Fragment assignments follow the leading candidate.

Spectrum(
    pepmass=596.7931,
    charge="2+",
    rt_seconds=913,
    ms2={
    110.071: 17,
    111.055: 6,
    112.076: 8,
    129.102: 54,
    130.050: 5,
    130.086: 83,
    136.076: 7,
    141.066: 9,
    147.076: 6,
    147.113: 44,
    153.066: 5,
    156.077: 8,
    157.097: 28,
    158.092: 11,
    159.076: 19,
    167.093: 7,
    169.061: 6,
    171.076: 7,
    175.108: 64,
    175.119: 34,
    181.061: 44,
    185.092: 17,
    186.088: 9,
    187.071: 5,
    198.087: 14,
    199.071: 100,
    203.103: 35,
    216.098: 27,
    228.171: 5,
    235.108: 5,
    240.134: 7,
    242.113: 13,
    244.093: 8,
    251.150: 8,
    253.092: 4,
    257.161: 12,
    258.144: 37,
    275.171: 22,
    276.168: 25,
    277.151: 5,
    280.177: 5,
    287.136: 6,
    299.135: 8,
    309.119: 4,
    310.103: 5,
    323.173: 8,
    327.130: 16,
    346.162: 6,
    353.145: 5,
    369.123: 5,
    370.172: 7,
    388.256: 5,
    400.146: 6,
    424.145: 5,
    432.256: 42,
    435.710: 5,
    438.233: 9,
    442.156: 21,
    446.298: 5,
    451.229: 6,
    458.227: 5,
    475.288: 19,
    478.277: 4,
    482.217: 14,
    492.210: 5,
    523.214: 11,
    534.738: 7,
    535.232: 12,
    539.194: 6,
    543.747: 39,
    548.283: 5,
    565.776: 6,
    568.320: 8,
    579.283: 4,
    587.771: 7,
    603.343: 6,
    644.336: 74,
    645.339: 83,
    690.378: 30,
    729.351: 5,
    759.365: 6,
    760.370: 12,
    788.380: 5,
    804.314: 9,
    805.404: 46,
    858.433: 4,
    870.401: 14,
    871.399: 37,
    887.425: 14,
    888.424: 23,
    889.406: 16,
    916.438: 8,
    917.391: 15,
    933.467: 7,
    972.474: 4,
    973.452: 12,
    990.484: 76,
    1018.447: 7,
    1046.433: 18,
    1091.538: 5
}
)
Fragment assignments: {"147.113": "y1", "275.171": "y2", "388.256": "y3", "475.288": "y4", "603.343": "y5", "690.378": "y6", "805.404": "y7", "933.467": "y8", "990.484": "y9", "1091.538": "y10", "203.103": "b2", "129.102": "y1-H2O", "130.086": "y1-NH3", "257.161": "y2-H2O", "258.144": "y2-NH3", "788.380": "y7-NH3", "916.438": "y8-NH3", "458.227": "y8-H2O²⁺", "972.474": "y9-H2O", "973.452": "y9-NH3", "185.092": "b2-H2O", "242.113": "b3-H2O", "370.172": "b4-H2O", "175.108": "a2", "287.136": "internal-TGQ"}
Proposed peptides: {"TTGQDSQSIQK": "firm, 99%"}
Modifications: none
Formula: C47H81N15O21
Calculated monoisotopic mass: 1191.5731 Da
Bond coverage: 10 of 10
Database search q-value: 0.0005
Protein's organism: Bos taurus
Observed mass: 1191.572 Da
Cleavage: one end was not made by the enzyme

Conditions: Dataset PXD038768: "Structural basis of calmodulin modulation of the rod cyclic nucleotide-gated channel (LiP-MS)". The sample analysed here came from Bos taurus. Sample details: material: rod outer segment membranes. Protein cleavage by trypsin. MS2 spectra: HCD, acquired on Orbitrap Exploris 480.